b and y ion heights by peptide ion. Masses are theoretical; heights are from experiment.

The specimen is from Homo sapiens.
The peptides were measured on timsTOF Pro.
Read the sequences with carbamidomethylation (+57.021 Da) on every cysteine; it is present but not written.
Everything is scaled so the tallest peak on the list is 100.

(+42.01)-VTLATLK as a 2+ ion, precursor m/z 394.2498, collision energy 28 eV
-----
243.134=82% b_2,
260.197=58% y_2,
361.245=100% y_3,
432.282=68% y_4,
545.366=53% y_5,
646.413=83% y_6
-----

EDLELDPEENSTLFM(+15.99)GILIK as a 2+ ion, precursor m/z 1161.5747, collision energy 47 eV
-----
373.281=100% y_3,
487.203=64% b_4,
543.386=60% y_5,
600.288=52% b_5,
715.314=27% b_6,
941.410=15% b_8,
950.574=10% y_8,
1138.654=61% y_10
-----

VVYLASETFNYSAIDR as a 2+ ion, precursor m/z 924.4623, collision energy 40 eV
-----
290.146=86% y_2,
362.207=24% b_3,
403.230=76% y_3,
474.267=14% y_4,
475.292=58% b_4,
546.329=13% b_5,
561.299=87% y_5,
633.361=65% b_6,
724.362=34% y_6,
762.403=63% b_7,
838.405=55% y_7,
863.451=25% b_8,
985.474=67% y_8,
1010.519=71% b_9,
1086.521=34% y_9,
1124.562=12% b_10,
1215.564=30% y_10,
1287.626=29% b_11,
1302.596=100% y_11,
1373.633=36% y_12,
1374.658=14% b_12,
1558.779=57% b_14
-----

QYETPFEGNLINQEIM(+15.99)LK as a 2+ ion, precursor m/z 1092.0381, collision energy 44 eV
-----
292.129=83% b_2,
407.232=80% y_3,
421.172=100% b_3,
520.316=48% y_4,
522.219=31% b_4,
619.272=79% b_5,
649.359=41% y_5,
766.341=36% b_6,
777.417=23% y_6,
891.460=78% y_7,
895.383=26% b_7,
1004.544=35% y_8,
1231.672=17% y_10,
1288.693=18% y_11,
1292.616=50% b_11,
1661.857=33% y_14
-----

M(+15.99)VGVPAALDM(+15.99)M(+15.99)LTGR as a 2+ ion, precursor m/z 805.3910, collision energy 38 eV
-----
232.140=20% y_2,
247.111=76% b_2,
304.133=100% b_3,
333.188=21% y_3,
403.201=63% b_4,
500.254=4% b_5,
571.291=10% b_6,
593.308=4% y_5,
642.328=26% b_7,
740.343=25% y_6,
755.412=5% b_8,
855.370=29% y_7,
870.439=4% b_9,
968.454=23% y_8,
1039.491=35% y_9,
1110.528=10% y_10,
1207.581=50% y_11,
1363.671=10% y_13,
1378.641=4% b_13
-----

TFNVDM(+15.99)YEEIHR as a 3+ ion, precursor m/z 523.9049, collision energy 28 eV
-----
249.123=42% b_2,
312.178=45% y_2,
363.166=35% b_3,
423.709=82% y_6++,
425.262=44% y_3,
462.235=34% b_4,
497.227=37% y_7++,
554.305=100% y_4,
577.262=28% b_5,
661.296=51% y_10++,
683.347=29% y_5,
846.410=65% y_6,
993.446=27% y_7,
1108.473=42% y_8
-----

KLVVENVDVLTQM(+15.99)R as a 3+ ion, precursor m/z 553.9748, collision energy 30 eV
-----
322.154=7% y_2,
341.255=29% b_3,
342.208=40% b_6++,
440.323=47% b_4,
449.256=30% b_8++,
450.213=84% y_3,
489.258=13% y_8++,
551.261=100% y_4,
569.366=53% b_5,
660.335=23% y_11++,
664.345=83% y_5,
683.409=81% b_6,
763.413=27% y_6,
782.477=30% b_7,
878.440=31% y_7,
897.504=98% b_8,
977.508=31% y_8,
996.572=14% b_9,
1109.656=19% b_10
-----

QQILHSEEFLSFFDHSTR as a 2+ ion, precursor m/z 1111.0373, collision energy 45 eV
-----
257.124=57% b_2,
276.167=11% y_2,
363.199=17% y_3,
370.208=22% b_3,
483.293=25% b_4,
500.258=44% y_4,
615.284=30% y_5,
620.352=35% b_5,
707.383=18% b_6,
762.353=12% y_6,
836.426=10% b_7,
909.421=17% y_7,
965.469=14% b_8,
996.453=17% y_8,
1112.537=100% b_9,
1225.621=14% b_10,
1256.606=14% y_10,
1601.723=14% y_13
-----

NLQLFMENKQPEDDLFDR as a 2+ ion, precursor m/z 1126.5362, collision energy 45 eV
-----
469.277=69% b_4,
550.298=92% y_4,
616.345=78% b_5,
665.325=88% y_5,
747.386=42% b_6,
876.428=100% b_7,
990.471=77% b_8,
1006.448=67% y_8,
1118.566=86% b_9,
1246.625=36% b_10,
1376.644=67% y_11
-----